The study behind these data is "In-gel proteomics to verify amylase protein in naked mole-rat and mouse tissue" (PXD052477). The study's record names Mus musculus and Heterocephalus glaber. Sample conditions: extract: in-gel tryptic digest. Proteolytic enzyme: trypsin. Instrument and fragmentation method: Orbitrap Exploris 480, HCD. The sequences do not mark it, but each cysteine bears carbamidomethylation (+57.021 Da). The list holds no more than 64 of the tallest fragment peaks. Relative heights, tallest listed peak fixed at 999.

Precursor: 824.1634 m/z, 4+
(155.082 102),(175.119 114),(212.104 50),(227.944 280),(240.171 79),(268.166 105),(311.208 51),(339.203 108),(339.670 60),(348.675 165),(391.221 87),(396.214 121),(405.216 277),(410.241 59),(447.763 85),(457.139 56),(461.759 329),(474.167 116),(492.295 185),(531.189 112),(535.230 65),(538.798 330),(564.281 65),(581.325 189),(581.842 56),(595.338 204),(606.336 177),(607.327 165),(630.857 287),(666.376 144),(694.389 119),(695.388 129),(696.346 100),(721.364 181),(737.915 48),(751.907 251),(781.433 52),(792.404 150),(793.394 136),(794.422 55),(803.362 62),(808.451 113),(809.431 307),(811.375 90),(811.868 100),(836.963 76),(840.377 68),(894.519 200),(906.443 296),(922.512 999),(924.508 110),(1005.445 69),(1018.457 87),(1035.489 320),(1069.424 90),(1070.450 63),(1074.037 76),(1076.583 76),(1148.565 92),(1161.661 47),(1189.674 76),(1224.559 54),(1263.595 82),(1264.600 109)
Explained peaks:
mz,ion
175.119,y(1)+
492.295,y(4)+
606.336,y(5)+
721.364,y(6)+
792.404,y(7)+
906.443,y(8)+
1035.489,y(9)+
1148.565,y(10)+
1263.595,y(11)+
811.375,y(14)++
696.346,b(6)+
348.675,b(6)++
809.431,b(7)+
405.216,b(7)++
922.512,b(8)+
461.759,b(8)++
1076.583,b(10)+
538.798,b(10)++
1189.674,b(11)+
595.338,b(11)++
630.857,b(12)++
666.376,b(13)++
751.907,b(15)++
808.451,b(16)++
836.963,b(17)++
1018.457,y(9)-NH3+
339.670,b(6)-H2O++
396.214,b(7)-H2O++
781.433,a(7)+
894.519,a(8)+
155.082,internal PG
212.104,internal PN
268.166,internal LPG
339.203,internal PGIA
410.241,internal PGIAA
474.167,internal PNM[+15.9949]D
1264.600,y(11)+ 13C
Potential peptides:
1) SLRDHSLLPGIAAGNIGPNM[+15.9949]DLENADNGFLR (99%)
Chemical formula: C140H225N43O47S
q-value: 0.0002
Measured neutral mass: 3292.624 Da